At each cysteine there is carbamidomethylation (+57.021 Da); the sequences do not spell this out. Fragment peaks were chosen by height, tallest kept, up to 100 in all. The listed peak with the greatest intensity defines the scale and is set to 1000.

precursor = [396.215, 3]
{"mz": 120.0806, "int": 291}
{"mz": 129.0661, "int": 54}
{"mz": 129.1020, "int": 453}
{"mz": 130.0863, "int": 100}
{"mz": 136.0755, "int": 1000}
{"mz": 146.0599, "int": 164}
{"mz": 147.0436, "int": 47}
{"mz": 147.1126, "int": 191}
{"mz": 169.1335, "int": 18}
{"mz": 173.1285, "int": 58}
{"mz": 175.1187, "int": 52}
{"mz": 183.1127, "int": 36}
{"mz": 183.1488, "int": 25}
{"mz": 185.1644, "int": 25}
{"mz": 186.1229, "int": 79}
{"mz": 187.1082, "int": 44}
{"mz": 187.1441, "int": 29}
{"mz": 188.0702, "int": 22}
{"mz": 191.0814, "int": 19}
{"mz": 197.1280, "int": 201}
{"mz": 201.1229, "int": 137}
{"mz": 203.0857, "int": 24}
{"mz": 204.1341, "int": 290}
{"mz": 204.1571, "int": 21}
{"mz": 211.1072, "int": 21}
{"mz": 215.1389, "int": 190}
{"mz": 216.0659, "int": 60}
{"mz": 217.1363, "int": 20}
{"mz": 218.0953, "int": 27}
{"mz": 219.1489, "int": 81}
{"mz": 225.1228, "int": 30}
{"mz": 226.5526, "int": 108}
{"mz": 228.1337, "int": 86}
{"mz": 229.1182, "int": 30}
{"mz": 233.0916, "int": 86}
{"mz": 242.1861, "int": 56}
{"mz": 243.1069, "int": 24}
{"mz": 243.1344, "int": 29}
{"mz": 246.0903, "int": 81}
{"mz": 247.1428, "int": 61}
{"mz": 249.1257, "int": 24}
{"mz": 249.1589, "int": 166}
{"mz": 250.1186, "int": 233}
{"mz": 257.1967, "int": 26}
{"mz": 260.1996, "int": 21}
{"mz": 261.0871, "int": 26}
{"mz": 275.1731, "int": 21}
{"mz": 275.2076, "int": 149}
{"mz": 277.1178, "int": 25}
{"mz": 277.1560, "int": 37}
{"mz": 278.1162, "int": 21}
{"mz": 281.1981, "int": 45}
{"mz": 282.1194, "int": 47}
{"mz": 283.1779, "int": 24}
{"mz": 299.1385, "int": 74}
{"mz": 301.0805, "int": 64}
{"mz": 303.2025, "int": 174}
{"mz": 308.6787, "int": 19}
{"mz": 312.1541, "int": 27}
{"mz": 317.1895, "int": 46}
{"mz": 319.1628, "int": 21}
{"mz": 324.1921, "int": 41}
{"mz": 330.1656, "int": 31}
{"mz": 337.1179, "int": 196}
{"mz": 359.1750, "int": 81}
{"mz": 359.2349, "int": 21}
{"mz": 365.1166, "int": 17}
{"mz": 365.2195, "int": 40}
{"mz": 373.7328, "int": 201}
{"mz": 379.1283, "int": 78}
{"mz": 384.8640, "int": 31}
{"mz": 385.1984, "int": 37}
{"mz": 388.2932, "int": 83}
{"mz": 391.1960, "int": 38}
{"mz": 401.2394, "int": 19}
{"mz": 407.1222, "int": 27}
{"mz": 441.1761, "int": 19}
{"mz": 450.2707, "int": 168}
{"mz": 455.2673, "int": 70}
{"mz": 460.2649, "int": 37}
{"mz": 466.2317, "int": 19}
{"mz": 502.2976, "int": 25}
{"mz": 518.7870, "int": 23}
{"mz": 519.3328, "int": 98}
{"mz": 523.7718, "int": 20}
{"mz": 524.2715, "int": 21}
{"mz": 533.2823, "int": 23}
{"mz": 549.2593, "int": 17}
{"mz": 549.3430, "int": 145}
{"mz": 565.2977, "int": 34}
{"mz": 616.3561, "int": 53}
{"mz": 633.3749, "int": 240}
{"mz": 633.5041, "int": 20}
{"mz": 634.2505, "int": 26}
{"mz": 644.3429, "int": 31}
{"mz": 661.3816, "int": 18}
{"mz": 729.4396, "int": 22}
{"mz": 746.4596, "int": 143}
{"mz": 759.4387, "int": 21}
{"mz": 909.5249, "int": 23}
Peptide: NYYLNMIKK (prob. 99%)
Elemental formula: C55H87N13O14S
Backbone bonds with an ion: 7 of 8
Protein: Trigger factor (Ferpe_1386, H9UD67)
Species: Fervidobacterium pennivorans
Stretches of unproven order: N1-Y2
Fragment annotation: 129.1020 is y1-H2O | 130.0863 is y1-NH3 | 136.0755 is imm Y | 147.1126 is y1 | 250.1186 is a2 | 257.1967 is y2-H2O | 261.0871 is b2-NH3 | 275.2076 is y2 | 278.1162 is b2 | 308.6787 is y5-NH3++ | 317.1895 is y5++ | 359.1750 is int. LNM | 365.2195 is y6-NH3++ | 373.7328 is y6++ | 388.2932 is y3 | 391.1960 is int. YLN | 441.1761 is b3 | 455.2673 is y7++ | 519.3328 is y4 | 633.3749 is y5 | 729.4396 is y6-NH3 | 746.4596 is y6 | 909.5249 is y7

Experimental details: Source organism: Fervidobacterium pennivorans DSM 9078. Conditions of this sample: strain: DSM 9078; genome: CP003260. The proteins were cleaved with trypsin. For these measurements the instrument was Orbitrap Exploris 480.